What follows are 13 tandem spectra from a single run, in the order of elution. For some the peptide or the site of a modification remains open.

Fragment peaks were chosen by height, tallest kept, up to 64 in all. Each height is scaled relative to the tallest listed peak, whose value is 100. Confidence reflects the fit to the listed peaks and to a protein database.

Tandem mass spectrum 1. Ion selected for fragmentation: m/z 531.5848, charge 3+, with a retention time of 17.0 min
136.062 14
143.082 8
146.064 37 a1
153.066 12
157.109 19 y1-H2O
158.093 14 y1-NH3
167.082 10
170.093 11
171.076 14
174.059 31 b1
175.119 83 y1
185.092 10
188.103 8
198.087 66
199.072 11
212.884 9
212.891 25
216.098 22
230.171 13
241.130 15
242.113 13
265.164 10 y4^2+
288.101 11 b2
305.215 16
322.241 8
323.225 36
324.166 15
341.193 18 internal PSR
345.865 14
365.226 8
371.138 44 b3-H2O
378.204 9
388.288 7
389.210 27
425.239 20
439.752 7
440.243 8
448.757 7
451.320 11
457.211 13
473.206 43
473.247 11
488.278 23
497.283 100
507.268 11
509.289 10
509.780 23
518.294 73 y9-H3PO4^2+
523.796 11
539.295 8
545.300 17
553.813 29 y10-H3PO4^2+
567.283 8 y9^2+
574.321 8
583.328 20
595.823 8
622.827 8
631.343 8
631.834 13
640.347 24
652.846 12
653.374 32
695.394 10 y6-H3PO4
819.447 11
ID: [+42.0106]-MNTAPSRPS[+79.9663]PTRR
Confidence: likely, 80%
Alternative assignments: [+42.0106]-MNTAPS[+79.9663]RPSPTRR (long shot, 10%); [+42.0106]-MNTAPSRPSPT[+79.9663]RR (long shot, 5%)

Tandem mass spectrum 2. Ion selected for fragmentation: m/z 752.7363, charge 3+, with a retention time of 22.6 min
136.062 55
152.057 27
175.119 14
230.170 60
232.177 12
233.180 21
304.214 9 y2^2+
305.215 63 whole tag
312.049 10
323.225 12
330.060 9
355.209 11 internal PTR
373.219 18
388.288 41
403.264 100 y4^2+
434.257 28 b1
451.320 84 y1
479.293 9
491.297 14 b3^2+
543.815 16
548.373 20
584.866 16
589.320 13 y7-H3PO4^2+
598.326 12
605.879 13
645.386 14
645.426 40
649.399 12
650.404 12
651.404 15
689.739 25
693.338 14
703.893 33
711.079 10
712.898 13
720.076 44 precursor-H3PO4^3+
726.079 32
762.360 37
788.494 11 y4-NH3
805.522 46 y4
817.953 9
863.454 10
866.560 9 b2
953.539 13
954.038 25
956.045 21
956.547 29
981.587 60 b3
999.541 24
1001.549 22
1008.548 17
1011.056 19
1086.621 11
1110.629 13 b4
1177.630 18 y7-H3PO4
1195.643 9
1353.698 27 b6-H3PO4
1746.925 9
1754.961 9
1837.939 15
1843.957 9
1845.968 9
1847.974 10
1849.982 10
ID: [+304.2071]-EK[+304.2071]DEC[+57.0215]T[+79.9663]PTRK[+304.2071]
Confidence: near certain, 99%

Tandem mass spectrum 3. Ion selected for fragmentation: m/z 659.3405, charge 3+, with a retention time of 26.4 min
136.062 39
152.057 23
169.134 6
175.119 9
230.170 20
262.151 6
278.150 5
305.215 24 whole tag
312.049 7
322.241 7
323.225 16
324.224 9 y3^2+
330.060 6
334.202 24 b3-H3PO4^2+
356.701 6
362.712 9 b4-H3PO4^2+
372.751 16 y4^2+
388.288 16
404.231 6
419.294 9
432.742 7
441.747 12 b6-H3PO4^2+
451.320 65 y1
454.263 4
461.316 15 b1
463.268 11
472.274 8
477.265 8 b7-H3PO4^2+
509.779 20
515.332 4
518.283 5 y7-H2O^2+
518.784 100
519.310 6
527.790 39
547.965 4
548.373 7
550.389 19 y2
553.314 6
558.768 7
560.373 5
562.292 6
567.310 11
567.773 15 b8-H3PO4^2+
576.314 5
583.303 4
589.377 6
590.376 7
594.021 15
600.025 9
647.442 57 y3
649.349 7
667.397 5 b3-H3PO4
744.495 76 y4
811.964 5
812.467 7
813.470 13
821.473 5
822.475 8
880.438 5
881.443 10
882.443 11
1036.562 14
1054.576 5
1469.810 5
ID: [+304.2071]-RHS[+79.9663]GTGAT[+79.9663]PPVK[+304.2071]
Confidence: near certain, 99%

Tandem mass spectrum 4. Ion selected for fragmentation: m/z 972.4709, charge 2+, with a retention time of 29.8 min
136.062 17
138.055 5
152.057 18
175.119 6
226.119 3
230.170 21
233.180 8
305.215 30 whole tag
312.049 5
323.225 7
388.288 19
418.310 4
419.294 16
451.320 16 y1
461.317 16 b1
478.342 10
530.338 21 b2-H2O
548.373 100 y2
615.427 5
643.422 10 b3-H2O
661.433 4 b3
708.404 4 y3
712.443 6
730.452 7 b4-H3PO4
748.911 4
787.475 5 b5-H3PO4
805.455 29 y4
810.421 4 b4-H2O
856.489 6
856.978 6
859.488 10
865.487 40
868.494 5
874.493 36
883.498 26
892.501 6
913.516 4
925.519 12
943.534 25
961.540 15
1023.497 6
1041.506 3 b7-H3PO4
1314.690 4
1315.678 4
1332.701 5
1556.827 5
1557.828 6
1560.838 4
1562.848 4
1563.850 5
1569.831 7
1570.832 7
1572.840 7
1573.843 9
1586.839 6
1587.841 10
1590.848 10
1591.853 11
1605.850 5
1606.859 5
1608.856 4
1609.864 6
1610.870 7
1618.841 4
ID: [+304.2071]-RSLS[+79.9663]GS[+79.9663]SPC[+57.0215]PK[+304.2071]
Confidence: toss-up, 50%
Alternative assignments: [+304.2071]-RS[+79.9663]LSGS[+79.9663]SPC[+57.0215]PK[+304.2071] (long shot, 25%); [+304.2071]-RSLS[+79.9663]GSS[+79.9663]PC[+57.0215]PK[+304.2071] (long shot, 15%); [+304.2071]-RS[+79.9663]LSGSS[+79.9663]PC[+57.0215]PK[+304.2071] (long shot, 5%)

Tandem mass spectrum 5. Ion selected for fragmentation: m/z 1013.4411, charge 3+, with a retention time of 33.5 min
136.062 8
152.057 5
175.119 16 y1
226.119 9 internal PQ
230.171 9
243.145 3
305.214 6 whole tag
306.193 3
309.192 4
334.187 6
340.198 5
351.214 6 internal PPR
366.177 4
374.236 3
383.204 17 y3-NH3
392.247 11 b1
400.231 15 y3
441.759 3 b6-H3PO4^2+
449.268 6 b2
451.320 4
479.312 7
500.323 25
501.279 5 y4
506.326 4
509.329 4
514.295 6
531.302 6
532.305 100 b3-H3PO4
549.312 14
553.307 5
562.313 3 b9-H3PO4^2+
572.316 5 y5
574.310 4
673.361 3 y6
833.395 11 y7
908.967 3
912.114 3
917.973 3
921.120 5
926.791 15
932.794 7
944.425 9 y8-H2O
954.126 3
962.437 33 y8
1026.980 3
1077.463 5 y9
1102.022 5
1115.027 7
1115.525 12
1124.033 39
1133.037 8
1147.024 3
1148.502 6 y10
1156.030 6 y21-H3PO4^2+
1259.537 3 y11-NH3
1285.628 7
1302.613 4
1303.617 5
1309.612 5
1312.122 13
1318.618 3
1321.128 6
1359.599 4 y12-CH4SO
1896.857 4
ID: [+304.2071]-SGT[+79.9663]PPRPGSVT[+79.9663]NM[+15.9949]QADEC[+57.0215]TATPQR
Confidence: very likely, 85%
Alternative assignments: [+304.2071]-SGT[+79.9663]PPRPGS[+79.9663]VTNM[+15.9949]QADEC[+57.0215]TATPQR (long shot, 15%)

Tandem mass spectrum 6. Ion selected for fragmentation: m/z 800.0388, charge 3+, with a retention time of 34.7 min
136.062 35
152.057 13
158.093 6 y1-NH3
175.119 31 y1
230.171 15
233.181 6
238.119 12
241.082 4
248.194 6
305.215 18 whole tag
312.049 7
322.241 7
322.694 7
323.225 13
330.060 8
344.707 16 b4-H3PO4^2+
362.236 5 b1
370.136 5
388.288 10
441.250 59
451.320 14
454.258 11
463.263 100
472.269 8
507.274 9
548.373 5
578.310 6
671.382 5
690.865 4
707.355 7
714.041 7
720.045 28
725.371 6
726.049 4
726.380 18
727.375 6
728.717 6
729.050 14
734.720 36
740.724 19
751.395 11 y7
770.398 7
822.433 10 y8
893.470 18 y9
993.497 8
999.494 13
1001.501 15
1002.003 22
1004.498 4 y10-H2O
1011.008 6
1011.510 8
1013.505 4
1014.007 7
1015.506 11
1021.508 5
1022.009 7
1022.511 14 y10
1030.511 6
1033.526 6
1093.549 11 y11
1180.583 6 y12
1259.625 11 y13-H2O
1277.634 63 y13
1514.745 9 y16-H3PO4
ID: [+304.2071]-GTS[+79.9663]RPGT[+79.9663]PSAEAASTSSTLR
Confidence: toss-up, 60%
Alternative assignments: [+304.2071]-GT[+79.9663]SRPGT[+79.9663]PSAEAASTSSTLR (long shot, 35%)

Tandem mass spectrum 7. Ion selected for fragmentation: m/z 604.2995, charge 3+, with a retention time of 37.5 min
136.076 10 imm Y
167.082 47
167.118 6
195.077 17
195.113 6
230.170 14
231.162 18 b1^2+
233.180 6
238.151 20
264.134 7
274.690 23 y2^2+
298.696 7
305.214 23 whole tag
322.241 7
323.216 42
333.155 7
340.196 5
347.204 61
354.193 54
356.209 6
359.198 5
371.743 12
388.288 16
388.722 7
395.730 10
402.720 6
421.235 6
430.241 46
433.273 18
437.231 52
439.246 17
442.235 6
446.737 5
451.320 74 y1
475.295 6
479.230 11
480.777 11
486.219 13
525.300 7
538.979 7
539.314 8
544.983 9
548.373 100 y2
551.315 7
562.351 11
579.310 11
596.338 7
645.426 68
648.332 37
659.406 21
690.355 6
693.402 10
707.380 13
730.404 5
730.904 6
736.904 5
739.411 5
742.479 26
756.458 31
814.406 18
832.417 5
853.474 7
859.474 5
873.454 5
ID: [+304.2071]-RYNY[+79.9663]TT[+79.9663]PK[+304.2071]
Confidence: toss-up, 40%
Alternative assignments: [+304.2071]-RY[+79.9663]NYTT[+79.9663]PK[+304.2071] (long shot, 15%); [+304.2071]-RY[+79.9663]NY[+79.9663]TTPK[+304.2071] (long shot, 15%); [+304.2071]-RYNY[+79.9663]T[+79.9663]TPK[+304.2071] (long shot, 5%)

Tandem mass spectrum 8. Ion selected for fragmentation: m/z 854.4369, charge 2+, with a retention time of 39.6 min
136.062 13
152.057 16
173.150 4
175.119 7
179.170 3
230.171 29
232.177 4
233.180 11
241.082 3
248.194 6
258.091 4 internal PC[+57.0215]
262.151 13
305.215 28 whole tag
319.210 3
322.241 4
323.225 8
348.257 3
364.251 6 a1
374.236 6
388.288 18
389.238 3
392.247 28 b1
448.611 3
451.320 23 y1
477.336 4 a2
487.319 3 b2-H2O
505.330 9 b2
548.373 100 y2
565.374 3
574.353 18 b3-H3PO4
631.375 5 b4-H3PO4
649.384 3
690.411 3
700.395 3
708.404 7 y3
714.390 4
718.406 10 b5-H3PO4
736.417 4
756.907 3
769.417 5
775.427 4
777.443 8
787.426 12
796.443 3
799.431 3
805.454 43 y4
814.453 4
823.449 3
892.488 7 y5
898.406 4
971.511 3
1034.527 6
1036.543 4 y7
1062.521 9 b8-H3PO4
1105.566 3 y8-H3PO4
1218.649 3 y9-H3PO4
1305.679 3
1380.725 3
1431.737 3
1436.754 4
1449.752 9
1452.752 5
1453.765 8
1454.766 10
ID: [+304.2071]-SLS[+79.9663]GSSPC[+57.0215]PK[+304.2071]
Confidence: very likely, 85%
Alternative assignments: [+304.2071]-SLSGSS[+79.9663]PC[+57.0215]PK[+304.2071] (long shot, 10%)

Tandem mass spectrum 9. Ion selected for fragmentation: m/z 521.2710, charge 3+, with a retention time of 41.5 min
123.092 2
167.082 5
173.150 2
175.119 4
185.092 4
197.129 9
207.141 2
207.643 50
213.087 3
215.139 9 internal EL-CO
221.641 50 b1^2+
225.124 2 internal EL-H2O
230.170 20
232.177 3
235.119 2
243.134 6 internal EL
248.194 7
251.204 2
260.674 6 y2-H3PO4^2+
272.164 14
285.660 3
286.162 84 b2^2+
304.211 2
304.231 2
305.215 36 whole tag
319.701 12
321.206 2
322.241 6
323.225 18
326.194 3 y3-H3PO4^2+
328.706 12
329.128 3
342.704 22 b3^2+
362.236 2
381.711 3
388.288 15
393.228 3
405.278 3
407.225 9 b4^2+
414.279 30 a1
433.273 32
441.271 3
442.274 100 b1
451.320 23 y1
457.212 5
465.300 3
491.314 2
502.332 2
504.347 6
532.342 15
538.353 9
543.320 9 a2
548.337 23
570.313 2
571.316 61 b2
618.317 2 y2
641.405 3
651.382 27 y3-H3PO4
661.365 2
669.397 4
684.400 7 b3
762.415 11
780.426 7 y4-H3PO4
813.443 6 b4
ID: [+304.2071]-HELEMS[+79.9663]K[+304.2071]
Confidence: near certain, 99%

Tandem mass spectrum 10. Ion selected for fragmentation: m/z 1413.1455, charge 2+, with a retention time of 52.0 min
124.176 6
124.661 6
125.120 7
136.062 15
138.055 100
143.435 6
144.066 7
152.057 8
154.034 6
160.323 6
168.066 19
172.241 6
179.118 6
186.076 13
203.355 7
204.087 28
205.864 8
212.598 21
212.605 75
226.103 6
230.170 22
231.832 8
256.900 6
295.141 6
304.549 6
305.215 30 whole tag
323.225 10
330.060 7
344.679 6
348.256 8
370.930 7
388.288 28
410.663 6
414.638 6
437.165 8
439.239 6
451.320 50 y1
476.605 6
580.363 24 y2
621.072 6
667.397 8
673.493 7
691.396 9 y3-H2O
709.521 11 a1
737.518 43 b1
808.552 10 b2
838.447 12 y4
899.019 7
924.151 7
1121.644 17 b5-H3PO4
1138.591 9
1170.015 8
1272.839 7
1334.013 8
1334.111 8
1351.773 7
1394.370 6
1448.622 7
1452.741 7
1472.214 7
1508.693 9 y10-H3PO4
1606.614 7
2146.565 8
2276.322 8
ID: [+304.2071]-K[+304.2071]AS[+79.9663]EDES[+79.9663]DLEDEEEK[+304.2071]
Confidence: very likely, 90%

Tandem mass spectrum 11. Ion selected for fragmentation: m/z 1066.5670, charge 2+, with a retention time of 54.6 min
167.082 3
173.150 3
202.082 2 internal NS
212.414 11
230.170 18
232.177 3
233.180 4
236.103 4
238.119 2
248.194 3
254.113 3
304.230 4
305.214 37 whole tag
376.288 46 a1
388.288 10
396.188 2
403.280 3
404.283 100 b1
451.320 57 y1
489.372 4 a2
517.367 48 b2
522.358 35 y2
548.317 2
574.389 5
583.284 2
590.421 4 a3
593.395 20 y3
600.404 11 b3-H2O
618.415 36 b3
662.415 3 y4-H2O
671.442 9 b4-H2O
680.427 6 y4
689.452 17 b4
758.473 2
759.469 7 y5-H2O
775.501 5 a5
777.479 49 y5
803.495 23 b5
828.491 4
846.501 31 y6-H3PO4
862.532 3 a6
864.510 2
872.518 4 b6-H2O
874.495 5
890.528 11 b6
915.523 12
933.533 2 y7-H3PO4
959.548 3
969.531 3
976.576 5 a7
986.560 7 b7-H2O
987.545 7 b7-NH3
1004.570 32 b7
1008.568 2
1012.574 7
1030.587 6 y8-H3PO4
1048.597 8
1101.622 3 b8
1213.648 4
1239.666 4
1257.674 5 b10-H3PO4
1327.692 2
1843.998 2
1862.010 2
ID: [+304.2071]-VLTANSNPSS[+79.9663]PSAAK[+304.2071]
Confidence: toss-up, 55%
Alternative assignments: [+304.2071]-VLTANSNPS[+79.9663]SPSAAK[+304.2071] (toss-up, 45%)

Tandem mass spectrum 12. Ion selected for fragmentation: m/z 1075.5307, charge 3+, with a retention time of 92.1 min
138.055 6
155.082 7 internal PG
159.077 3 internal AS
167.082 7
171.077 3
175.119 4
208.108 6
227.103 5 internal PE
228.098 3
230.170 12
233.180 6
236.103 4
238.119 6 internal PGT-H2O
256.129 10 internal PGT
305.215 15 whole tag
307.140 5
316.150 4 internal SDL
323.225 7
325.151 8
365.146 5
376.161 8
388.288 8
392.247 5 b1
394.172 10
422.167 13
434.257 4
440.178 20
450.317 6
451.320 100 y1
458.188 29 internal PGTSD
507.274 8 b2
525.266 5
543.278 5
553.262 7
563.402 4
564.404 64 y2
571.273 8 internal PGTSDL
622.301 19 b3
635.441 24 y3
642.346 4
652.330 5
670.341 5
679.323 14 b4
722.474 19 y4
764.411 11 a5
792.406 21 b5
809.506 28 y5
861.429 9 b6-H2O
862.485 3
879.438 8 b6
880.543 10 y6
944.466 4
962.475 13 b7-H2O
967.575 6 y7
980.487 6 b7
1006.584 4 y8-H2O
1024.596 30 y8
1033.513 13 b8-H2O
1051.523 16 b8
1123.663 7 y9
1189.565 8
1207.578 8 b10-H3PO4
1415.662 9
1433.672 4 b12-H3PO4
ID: [+304.2071]-SDDGLSTASS[+79.9663]PEPGTSDLVGSASSALK[+304.2071]
Confidence: likely, 80%
Alternative assignments: [+304.2071]-SDDGLSTAS[+79.9663]SPEPGTSDLVGSASSALK[+304.2071] (long shot, 10%)

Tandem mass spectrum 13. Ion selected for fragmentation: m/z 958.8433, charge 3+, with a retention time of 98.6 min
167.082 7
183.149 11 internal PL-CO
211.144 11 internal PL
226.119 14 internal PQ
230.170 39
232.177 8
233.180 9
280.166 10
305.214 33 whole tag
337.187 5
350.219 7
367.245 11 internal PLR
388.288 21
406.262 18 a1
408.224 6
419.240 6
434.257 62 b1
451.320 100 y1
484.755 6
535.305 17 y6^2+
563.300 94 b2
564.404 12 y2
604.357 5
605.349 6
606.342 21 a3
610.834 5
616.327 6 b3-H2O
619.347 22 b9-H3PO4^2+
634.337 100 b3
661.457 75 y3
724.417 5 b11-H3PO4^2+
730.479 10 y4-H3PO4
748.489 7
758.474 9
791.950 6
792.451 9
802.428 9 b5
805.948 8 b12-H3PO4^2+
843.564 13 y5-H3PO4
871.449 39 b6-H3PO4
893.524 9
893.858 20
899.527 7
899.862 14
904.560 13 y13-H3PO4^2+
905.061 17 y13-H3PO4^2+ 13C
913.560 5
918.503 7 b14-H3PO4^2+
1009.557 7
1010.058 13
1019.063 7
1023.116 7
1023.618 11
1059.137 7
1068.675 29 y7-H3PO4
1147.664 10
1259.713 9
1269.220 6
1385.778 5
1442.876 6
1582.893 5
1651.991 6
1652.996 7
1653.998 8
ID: [+304.2071]-EEAPAS[+79.9663]PLRPLYPQIS[+79.9663]PLK[+304.2071]
Confidence: near certain, 99%

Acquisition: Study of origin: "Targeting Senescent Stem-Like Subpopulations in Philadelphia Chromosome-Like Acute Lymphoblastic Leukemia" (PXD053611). Sample organism: Mus musculus. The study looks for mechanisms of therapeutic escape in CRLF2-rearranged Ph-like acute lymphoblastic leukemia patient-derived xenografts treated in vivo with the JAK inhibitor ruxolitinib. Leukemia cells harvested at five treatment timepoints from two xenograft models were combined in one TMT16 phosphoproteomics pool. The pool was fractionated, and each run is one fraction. Sample conditions: run type: fraction series; material: leukemia cells from xenograft; health: CRLF2-rearranged Ph-like B-cell acute lymphoblastic leukemia; treatment: ruxolitinib in vivo; extract: TiO2 phosphopeptide enrichment; mixed channels: ruxolitinib 0, 3, 7, 28, 56 days in two xenograft models; fraction: 10. Proteins were cut into peptides with trypsin. MS instrument: Q Exactive HF | fragmentation: HCD.